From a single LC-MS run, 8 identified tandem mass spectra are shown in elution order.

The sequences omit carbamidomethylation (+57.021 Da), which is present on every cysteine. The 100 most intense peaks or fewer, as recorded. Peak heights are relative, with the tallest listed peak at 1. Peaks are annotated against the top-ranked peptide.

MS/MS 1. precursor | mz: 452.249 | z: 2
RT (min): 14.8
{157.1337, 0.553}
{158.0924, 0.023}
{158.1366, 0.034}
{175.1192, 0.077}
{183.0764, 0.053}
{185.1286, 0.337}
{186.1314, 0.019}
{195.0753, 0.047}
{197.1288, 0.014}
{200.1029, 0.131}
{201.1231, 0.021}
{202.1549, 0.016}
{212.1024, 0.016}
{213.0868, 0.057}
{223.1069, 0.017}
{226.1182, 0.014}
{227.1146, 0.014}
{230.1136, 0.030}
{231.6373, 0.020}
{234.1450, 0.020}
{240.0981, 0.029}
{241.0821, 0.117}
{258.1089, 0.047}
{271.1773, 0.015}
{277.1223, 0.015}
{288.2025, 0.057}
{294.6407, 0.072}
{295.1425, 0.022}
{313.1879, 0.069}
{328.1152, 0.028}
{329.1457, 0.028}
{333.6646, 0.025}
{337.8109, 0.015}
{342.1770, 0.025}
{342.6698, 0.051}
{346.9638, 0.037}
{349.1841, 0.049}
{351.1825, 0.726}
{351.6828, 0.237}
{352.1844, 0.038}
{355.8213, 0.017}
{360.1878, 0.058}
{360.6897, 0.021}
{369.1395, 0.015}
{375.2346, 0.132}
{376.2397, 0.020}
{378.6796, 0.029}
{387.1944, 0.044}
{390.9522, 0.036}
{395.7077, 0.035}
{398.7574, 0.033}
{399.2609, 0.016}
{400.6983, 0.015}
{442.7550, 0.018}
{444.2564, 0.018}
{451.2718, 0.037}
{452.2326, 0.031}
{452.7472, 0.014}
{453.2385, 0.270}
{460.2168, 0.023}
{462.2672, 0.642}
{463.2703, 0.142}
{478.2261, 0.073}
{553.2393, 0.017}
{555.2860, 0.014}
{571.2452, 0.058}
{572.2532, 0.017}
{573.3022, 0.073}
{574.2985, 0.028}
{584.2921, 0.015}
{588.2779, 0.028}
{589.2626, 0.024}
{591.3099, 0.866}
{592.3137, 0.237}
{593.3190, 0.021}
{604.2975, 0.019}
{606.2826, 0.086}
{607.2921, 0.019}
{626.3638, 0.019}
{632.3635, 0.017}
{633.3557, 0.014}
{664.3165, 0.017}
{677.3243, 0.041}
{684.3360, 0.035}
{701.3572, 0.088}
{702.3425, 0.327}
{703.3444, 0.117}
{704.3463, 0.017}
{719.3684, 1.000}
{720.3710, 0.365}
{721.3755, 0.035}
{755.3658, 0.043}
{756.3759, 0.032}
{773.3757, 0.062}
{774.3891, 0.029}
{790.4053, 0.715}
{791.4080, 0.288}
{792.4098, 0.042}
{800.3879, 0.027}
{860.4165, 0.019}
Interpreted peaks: y2 (288.2025), y3 (375.2346), y4 (462.2672), y4^2 (231.6373), y5 (591.3099), y6 (719.3684), y6^2 (360.1878), y7 (790.4053), y7^2 (395.7077), b2 (185.1286), b3 (313.1879), y2-NH3 (271.1773), y4-H2O (444.2564), y5-H2O (573.3022), y6-H2O (701.3572), y6-NH3 (702.3425), y6-H2O^2 (351.1825), y7-NH3 (773.3757), y7-NH3^2 (387.1944), b7-NH3 (755.3658), a2 (157.1337), internal AQ (200.1029), internal QE-CO (230.1136), internal QE-H2O (240.0981), internal QE (258.1089), internal AQE (329.1457), internal ESSR (460.2168), a2 M+1 (158.1366), b2 M+1 (186.1314), y6-H2O^2 M+1 (351.6828), y6-H2O^2 M+2 (352.1844), y6^2 M+1 (360.6897), y3 M+1 (376.2397), y4 M+1 (463.2703), y5 M+1 (592.3137), y5 M+2 (593.3190), y6-NH3 M+1 (703.3444), y6-NH3 M+2 (704.3463), y6 M+1 (720.3710), y6 M+2 (721.3755), b7-NH3 M+1 (756.3759), y7 M+1 (791.4080), y7 M+2 (792.4098)
Sequences that fit:
1. LAQESSRL - 0.99
Formula: C37H66N12O14
Bond coverage: 6 of 7

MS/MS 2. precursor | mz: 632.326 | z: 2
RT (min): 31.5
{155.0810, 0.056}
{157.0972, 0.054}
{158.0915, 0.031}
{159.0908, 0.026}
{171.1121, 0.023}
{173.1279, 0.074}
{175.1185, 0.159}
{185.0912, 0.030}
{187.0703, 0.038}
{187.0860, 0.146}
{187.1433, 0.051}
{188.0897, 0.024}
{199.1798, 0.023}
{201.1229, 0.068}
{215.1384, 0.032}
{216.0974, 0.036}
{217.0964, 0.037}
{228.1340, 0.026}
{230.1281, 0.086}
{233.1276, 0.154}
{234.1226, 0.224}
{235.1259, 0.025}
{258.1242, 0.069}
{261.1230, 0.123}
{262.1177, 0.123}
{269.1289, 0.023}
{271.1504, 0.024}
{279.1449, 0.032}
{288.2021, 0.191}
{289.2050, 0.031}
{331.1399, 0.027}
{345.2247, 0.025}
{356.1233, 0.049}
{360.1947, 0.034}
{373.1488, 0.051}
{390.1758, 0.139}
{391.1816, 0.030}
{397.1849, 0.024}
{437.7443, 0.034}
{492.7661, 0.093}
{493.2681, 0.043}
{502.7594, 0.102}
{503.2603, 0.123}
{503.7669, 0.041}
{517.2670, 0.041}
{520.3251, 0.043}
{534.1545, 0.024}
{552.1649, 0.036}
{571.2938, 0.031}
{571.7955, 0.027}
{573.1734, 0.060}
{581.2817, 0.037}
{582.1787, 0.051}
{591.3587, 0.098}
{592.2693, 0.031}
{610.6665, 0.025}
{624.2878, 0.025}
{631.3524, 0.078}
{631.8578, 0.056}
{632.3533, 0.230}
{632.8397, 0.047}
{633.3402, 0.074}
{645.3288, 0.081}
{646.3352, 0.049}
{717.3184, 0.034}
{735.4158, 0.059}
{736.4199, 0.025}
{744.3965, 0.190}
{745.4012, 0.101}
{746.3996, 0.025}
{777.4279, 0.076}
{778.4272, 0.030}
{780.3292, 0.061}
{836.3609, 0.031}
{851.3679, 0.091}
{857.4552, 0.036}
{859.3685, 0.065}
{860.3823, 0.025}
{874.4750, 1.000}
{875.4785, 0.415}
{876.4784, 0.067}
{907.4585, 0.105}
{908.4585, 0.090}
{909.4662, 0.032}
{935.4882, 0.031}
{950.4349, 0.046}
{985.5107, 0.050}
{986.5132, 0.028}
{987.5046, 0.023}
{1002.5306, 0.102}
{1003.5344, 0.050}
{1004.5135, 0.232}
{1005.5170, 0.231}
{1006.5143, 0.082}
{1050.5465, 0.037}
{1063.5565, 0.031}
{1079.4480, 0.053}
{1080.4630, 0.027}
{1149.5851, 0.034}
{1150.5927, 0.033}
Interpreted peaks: y1 (175.1185), y4 (520.3251), y5 (591.3587), y7 (777.4279), y8 (874.4750), y8^2 (437.7443), y9 (1002.5306), y10 (1149.5851), b2 (262.1177), b3 (390.1758), y1-NH3 (158.0915), y8-NH3 (857.4552), y9-NH3 (985.5107), y9-H2O^2 (492.7661), b3-NH3 (373.1488), a2 (234.1226), a2 M+1 (235.1259), b3 M+1 (391.1816), y9-H2O^2 M+1 (493.2681), y7 M+1 (778.4272), y8 M+1 (875.4785), y8 M+2 (876.4784), y9-NH3 M+1 (986.5132), y9 M+1 (1003.5344), y10 M+1 (1150.5927)
Sequences that fit:
1. NFQPGEAFVVR - 0.99
Formula: C58H86N16O16
Bond coverage: 7 of 10

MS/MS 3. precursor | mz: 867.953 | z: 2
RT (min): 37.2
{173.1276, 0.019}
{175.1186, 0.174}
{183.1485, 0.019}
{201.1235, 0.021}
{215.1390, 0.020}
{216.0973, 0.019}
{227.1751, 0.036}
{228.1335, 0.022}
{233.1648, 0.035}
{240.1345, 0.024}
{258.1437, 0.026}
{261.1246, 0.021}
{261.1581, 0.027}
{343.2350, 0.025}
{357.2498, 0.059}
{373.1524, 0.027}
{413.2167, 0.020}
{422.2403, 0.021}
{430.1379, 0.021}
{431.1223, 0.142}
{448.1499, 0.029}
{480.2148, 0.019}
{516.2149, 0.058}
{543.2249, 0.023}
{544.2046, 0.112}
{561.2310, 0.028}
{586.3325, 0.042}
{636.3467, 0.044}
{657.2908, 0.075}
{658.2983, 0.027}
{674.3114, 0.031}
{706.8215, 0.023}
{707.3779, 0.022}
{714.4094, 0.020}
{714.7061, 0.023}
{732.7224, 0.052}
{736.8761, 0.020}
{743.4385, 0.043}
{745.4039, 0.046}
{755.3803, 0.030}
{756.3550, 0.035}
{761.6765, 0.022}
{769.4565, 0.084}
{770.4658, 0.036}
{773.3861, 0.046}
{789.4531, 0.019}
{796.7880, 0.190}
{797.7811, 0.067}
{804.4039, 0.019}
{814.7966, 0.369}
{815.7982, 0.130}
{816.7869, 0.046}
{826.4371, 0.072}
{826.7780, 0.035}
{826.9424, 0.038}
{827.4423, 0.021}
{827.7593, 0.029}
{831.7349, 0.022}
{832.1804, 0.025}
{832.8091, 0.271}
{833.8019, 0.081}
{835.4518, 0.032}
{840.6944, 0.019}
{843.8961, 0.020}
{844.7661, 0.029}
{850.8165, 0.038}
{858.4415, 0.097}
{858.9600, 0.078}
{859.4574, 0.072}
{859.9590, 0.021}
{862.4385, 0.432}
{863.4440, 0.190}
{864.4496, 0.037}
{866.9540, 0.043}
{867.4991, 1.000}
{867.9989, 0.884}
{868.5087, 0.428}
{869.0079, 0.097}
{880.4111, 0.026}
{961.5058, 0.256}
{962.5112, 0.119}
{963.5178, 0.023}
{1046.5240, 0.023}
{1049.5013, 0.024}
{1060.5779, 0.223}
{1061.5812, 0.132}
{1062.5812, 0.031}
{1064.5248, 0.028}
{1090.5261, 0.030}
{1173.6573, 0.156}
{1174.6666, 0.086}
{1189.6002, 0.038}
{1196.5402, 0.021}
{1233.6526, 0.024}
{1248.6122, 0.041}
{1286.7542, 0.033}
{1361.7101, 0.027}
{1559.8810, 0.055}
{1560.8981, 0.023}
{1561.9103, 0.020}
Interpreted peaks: y1 (175.1186), y6 (636.3467), y8 (862.4385), y9 (961.5058), y10 (1060.5779), y11 (1173.6573), y12 (1286.7542), b4 (448.1499), b5 (561.2310), b6 (674.3114), b7 (773.3861), b4-H2O (430.1379), b4-NH3 (431.1223), b5-H2O (543.2249), b5-NH3 (544.2046), b6-NH3 (657.2908), b7-H2O (755.3803), b7-NH3 (756.3550), precursor-CH4SO^2 (835.4518), precursor-H2O^2 (858.4415), b6-NH3 M+1 (658.2983), y8 M+1 (863.4440), y8 M+2 (864.4496), y9 M+1 (962.5112), y9 M+2 (963.5178), y10 M+1 (1061.5812), y10 M+2 (1062.5812), y11 M+1 (1174.6666)
Sequences that fit:
1. QGDM[Oxidation]LLVVPEGYAAVR selected as M+1 - 0.99
Formula: C76H124N20O24S
Bond coverage: 7 of 15

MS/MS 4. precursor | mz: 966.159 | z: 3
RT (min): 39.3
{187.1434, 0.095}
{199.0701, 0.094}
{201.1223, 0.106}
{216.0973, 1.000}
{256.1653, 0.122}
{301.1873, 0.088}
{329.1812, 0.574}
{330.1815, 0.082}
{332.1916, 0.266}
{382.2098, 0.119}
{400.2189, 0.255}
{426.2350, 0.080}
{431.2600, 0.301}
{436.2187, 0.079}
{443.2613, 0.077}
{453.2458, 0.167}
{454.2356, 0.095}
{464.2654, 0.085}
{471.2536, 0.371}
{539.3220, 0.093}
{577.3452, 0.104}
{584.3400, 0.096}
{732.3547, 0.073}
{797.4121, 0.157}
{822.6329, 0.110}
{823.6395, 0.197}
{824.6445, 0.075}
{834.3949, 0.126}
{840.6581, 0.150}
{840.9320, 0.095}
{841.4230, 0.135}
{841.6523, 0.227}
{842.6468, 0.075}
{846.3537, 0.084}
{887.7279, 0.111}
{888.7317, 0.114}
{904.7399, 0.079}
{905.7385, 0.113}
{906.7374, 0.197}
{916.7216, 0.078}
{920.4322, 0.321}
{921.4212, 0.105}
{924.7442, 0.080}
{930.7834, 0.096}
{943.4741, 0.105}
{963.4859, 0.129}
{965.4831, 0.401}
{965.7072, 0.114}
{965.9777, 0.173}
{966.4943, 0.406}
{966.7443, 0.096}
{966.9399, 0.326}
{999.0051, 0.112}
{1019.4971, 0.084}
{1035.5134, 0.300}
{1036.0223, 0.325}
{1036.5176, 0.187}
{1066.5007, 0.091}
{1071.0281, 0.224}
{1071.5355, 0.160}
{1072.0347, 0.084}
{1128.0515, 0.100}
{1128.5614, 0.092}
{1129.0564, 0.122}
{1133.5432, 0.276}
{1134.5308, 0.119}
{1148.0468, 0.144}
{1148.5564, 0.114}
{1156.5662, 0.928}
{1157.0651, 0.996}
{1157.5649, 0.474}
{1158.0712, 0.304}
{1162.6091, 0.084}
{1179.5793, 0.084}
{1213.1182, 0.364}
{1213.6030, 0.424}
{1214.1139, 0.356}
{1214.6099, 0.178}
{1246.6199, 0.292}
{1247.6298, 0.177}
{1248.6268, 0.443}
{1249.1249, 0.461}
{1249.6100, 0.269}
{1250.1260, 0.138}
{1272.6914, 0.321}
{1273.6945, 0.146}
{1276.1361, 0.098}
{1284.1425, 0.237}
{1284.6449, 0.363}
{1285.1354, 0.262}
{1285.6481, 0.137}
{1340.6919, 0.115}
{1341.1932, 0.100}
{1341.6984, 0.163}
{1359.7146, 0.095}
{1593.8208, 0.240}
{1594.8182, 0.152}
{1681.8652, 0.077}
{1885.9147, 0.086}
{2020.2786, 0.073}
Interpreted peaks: y3 (332.1916), y4 (431.2600), y7 (732.3547), y9 (920.4322), y10 (1019.4971), y11 (1133.5432), y12 (1246.6199), y13 (1359.7146), y15 (1593.8208), y15^2 (797.4121), y16^2 (840.9320), y20^2 (1035.5134), y21^2 (1071.0281), y22^2 (1128.0515), y23^2 (1156.5662), y24^2 (1213.1182), y25^2 (1248.6268), y26^2 (1284.1425), y27^2 (1340.6919), b2 (216.0973), b3 (329.1812), b4 (400.2189), b5 (471.2536), b6 (584.3400), y23-NH3^2 (1148.0468), b2-NH3 (199.0701), b4-H2O (382.2098), b5-H2O (453.2458), b5-NH3 (454.2356), a3 (301.1873), a5 (443.2613), internal LAA (256.1653), b3 M+1 (330.1815), y20^2 M+1 (1036.0223), y20^2 M+2 (1036.5176), y21^2 M+1 (1071.5355), y21^2 M+2 (1072.0347), y22^2 M+1 (1128.5614), y22^2 M+2 (1129.0564), y23-NH3^2 M+1 (1148.5564), y23^2 M+1 (1157.0651), y23^2 M+2 (1157.5649), y23^2 M+3 (1158.0712), y12 M+1 (1247.6298), y25^2 M+1 (1249.1249), y26^2 M+1 (1284.6449), y26^2 M+2 (1285.1354), y26^2 M+3 (1285.6481), y27^2 M+1 (1341.1932), y27^2 M+2 (1341.6984), y15 M+1 (1594.8182)
Sequences that fit:
1. SQLAALGNAGQGFSPHIINVSTGEDVGQK selected as M+1 - 0.99
Formula: C124H199N37O43
Bond coverage: 18 of 28

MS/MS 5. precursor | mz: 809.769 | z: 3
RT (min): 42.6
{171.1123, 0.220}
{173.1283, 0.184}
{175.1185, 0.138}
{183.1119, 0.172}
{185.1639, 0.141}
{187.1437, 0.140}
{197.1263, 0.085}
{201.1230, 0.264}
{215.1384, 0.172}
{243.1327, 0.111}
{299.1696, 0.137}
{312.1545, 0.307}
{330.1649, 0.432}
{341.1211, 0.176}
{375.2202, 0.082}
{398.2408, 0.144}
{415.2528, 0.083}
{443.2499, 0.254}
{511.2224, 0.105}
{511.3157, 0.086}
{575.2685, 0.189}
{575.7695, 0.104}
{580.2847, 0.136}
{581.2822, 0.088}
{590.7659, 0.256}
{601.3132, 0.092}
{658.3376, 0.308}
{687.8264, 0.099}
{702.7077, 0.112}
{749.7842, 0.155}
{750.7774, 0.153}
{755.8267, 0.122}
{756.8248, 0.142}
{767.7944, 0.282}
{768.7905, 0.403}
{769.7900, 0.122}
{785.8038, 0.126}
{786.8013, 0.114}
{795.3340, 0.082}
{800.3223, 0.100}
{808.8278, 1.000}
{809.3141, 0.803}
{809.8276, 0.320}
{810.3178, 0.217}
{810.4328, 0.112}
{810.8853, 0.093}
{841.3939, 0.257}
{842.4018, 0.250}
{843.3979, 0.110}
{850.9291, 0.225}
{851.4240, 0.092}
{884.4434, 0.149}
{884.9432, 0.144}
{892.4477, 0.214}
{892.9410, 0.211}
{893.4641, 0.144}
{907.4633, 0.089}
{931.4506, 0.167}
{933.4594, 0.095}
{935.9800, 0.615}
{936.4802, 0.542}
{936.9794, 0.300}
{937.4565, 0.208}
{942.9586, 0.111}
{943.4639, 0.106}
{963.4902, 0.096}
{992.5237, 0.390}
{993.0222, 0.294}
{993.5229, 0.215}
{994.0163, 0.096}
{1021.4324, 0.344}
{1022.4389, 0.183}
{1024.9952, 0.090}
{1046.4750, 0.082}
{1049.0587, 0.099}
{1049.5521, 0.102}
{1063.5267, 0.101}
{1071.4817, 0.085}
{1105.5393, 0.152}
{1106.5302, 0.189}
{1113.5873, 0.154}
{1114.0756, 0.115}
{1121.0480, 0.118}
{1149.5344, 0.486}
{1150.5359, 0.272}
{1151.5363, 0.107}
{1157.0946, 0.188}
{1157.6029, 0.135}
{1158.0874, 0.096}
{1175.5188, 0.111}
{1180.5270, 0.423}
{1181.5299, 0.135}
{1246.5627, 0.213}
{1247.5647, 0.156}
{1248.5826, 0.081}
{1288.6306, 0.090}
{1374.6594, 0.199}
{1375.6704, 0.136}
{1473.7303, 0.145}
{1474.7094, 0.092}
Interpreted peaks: y3 (375.2202), y5 (601.3132), y6 (658.3376), y8 (931.4506), y9 (1046.4750), y10 (1175.5188), y11 (1246.5627), y12 (1374.6594), y12^2 (687.8264), y13 (1473.7303), y15^2 (850.9291), y16^2 (907.4633), y17^2 (935.9800), y18^2 (992.5237), y19^2 (1049.0587), y20^2 (1113.5873), y21^2 (1157.0946), b2 (201.1230), b3 (330.1649), b4 (443.2499), b2-H2O (183.1119), b3-H2O (312.1545), a2 (173.1283), a4 (415.2528), internal GIQ (299.1696), internal GIQV (398.2408), y15^2 M+1 (851.4240), y17^2 M+1 (936.4802), y17^2 M+2 (936.9794), y18^2 M+1 (993.0222), y18^2 M+2 (993.5229), y18^2 M+3 (994.0163), y19^2 M+1 (1049.5521), y21^2 M+1 (1157.6029), y11 M+1 (1247.5647), y12 M+1 (1375.6704)
Sequences that fit:
1. LSELLGIQVVKAEDCIGPEVEK selected as M+1 - 0.99
Formula: C106H180N26O36S
Bond coverage: 16 of 21

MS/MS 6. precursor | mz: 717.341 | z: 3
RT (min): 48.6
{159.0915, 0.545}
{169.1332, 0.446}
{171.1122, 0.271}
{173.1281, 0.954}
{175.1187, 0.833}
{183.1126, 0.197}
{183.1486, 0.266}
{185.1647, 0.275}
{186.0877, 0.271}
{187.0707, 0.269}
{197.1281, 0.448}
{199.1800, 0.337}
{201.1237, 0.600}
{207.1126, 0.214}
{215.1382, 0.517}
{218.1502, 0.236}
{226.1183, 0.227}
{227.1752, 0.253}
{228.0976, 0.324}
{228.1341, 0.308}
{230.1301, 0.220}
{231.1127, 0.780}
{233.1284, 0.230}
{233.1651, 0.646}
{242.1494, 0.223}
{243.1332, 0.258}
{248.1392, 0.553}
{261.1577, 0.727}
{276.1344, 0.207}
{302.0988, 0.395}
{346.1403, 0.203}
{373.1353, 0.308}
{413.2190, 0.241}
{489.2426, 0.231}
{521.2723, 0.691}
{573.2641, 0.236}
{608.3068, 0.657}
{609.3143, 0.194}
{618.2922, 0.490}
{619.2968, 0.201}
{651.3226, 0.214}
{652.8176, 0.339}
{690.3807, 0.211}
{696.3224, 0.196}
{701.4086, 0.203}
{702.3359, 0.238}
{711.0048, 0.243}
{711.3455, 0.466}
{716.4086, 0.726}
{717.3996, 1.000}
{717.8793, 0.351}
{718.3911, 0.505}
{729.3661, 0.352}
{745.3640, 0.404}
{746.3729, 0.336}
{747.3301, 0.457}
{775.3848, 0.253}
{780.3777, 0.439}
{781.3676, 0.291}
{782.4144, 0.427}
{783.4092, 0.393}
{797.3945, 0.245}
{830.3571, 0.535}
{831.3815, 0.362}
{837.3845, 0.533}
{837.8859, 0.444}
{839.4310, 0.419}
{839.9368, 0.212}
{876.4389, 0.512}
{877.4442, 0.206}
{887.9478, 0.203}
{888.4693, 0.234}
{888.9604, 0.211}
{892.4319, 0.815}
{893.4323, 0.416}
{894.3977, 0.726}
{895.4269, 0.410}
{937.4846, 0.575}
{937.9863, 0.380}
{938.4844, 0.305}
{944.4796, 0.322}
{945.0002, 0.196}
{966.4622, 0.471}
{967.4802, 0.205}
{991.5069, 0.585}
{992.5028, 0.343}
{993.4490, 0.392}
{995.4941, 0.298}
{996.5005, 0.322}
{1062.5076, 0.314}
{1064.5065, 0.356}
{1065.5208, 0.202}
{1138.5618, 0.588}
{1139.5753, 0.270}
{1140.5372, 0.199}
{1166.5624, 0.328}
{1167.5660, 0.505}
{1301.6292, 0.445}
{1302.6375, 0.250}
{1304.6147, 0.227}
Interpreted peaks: y2 (261.1577), y4 (521.2723), y5 (608.3068), y6 (745.3640), y7 (892.4319), y8 (991.5069), y9 (1138.5618), y10 (1301.6292), y10^2 (651.3226), y14^2 (837.3845), b2 (276.1344), b3-NH3 (346.1403), b5-H2O (573.2641), b8-H2O (830.3571), b9-H2O (993.4490), a2 (248.1392), precursor-H2O^3 (711.0048), internal DDA (302.0988), internal DDAA (373.1353), y5 M+1 (609.3143), precursor-H2O^3 M+1 (711.3455), y6 M+1 (746.3729), y14^2 M+1 (837.8859), y7 M+1 (893.4323), y8 M+1 (992.5028), y10 M+1 (1302.6375)
Sequences that fit:
1. QFSIDDAAYFVFHSPYNK selected as M+1 - 0.99
Formula: C102H137N23O29
Bond coverage: 10 of 17

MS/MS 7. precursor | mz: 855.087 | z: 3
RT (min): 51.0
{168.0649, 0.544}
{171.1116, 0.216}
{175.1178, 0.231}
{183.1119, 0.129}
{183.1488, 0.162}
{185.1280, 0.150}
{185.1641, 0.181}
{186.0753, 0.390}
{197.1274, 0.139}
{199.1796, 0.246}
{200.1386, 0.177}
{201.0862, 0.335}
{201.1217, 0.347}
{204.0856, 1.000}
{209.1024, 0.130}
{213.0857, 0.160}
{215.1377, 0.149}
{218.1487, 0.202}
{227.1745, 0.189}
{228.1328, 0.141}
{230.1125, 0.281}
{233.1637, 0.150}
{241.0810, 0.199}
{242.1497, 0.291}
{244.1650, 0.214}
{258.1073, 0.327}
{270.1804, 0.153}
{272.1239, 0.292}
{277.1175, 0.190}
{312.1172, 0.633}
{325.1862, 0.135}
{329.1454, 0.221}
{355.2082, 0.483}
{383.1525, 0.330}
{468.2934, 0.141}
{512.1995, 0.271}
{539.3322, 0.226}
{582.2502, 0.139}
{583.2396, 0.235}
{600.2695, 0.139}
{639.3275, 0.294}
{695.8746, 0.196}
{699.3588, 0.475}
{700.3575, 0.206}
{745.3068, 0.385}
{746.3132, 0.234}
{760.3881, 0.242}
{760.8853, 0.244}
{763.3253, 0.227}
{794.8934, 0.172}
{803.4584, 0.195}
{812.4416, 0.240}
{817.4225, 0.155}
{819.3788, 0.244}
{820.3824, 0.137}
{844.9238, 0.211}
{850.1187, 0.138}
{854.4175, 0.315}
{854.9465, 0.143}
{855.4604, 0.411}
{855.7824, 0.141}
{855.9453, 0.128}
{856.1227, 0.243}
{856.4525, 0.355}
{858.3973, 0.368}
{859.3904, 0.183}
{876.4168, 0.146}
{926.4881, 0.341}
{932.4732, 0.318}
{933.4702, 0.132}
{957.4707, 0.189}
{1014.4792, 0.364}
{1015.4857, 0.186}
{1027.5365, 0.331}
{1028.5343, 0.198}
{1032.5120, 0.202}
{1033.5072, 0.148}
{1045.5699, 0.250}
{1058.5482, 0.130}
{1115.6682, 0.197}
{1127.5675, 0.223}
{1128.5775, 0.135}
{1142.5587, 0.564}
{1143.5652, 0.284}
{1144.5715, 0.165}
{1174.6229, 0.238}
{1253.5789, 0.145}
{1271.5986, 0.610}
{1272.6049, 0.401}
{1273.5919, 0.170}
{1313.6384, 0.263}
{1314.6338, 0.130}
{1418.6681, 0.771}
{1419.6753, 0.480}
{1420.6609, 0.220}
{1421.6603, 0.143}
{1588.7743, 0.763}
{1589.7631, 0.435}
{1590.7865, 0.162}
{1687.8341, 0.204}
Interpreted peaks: y2 (218.1487), y3 (355.2082), y4 (468.2934), y5 (539.3322), y6 (699.3588), y7 (812.4416), y8 (926.4881), y9 (1027.5365), y10 (1142.5587), y11 (1271.5986), y12 (1418.6681), y14 (1588.7743), y14^2 (794.8934), y15 (1687.8341), b2 (258.1073), b3 (329.1454), b6 (600.2695), b7 (763.3253), b8 (876.4168), b10 (1032.5120), y2-H2O (200.1386), y2-NH3 (201.1217), y11-H2O (1253.5789), b2-NH3 (241.0810), b3-NH3 (312.1172), b4-NH3 (383.1525), b5-NH3 (512.1995), b6-H2O (582.2502), b6-NH3 (583.2396), b7-H2O (745.3068), b8-H2O (858.3973), b9-H2O (957.4707), b10-H2O (1014.4792), b11-H2O (1127.5675), a2 (230.1125), internal GL (171.1116), internal AI (185.1280), internal EA (201.0862), internal HA (209.1024), internal NL (228.1328), internal LVG (270.1804), internal EAA (272.1239), internal FE (277.1175), y6 M+1 (700.3575), b7-H2O M+1 (746.3132), b10-H2O M+1 (1015.4857), y9 M+1 (1028.5343), b10 M+1 (1033.5072), b11-H2O M+1 (1128.5775), y10 M+1 (1143.5652), y10 M+2 (1144.5715), y11 M+1 (1272.6049), y12 M+1 (1419.6753)
Sequences that fit:
1. QEAAEAYLVGLFEDTNLCAIHAK - 0.99
Formula: C113H175N29O37S
Bond coverage: 18 of 22

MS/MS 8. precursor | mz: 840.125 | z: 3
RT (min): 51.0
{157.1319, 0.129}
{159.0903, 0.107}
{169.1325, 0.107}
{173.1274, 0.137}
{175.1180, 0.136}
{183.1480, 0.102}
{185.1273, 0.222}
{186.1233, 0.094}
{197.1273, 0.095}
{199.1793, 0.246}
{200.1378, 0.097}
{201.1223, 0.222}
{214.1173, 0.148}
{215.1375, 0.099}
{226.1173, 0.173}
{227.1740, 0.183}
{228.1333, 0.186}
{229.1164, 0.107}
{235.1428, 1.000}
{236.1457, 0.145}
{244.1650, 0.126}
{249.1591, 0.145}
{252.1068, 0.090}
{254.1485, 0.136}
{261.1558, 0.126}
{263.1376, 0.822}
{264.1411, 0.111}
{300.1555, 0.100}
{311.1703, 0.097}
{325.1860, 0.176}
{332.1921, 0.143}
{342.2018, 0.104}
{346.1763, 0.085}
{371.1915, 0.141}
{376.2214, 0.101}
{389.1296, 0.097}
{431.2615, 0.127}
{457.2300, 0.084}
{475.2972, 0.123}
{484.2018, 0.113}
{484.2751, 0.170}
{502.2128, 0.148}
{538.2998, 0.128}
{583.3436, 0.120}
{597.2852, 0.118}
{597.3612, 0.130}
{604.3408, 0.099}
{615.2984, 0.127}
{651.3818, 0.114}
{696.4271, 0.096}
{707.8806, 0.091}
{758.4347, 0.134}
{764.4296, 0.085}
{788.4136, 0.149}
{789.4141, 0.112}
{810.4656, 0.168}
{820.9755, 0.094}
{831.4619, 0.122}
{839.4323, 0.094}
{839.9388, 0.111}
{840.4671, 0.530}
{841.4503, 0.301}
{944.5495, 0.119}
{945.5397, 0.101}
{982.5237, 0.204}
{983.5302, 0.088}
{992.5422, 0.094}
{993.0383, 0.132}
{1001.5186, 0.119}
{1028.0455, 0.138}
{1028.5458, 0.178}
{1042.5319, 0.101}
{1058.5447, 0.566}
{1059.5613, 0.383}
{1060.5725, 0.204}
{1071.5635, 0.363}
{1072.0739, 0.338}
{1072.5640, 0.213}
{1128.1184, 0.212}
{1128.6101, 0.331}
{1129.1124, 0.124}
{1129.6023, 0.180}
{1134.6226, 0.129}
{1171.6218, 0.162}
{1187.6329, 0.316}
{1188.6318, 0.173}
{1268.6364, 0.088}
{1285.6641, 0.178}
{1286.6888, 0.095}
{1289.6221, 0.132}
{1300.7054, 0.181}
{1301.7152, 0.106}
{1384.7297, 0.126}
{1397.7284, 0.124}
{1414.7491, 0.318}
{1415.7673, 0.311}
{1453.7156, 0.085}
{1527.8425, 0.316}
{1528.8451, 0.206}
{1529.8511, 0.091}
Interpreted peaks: y4 (475.2972), y5 (604.3408), y7 (831.4619), y8 (944.5495), y9 (1059.5613), y10 (1187.6329), y11 (1300.7054), y12 (1414.7491), y12^2 (707.8806), y13 (1527.8425), y13^2 (764.4296), y14^2 (820.9755), y17^2 (992.5422), y18^2 (1028.0455), y19^2 (1071.5635), y20^2 (1128.1184), b2 (263.1376), b3 (376.2214), y9-NH3 (1042.5319), y12-NH3 (1397.7284), a2 (235.1428), internal DLL (342.2018), internal SADD (389.1296), internal DDLL (457.2300), a2 M+1 (236.1457), b2 M+1 (264.1411), y17^2 M+1 (993.0383), y18^2 M+1 (1028.5458), y9 M+1 (1060.5725), y19^2 M+1 (1072.0739), y20^2 M+1 (1128.6101), y20^2 M+2 (1129.1124), y10 M+1 (1188.6318), y11 M+1 (1301.7152), y13 M+1 (1528.8451), y13 M+2 (1529.8511)
Sequences that fit:
1. VYLSADDLLLNLQDLNLETARK selected as M+1 - 0.99
Formula: C111H185N29O37
Bond coverage: 14 of 21

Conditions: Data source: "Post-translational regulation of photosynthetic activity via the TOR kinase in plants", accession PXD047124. The sample was obtained from Nicotiana benthamiana. Proteolysis was carried out with trypsin. Fragmentation by HCD; spectra measured on Q Exactive.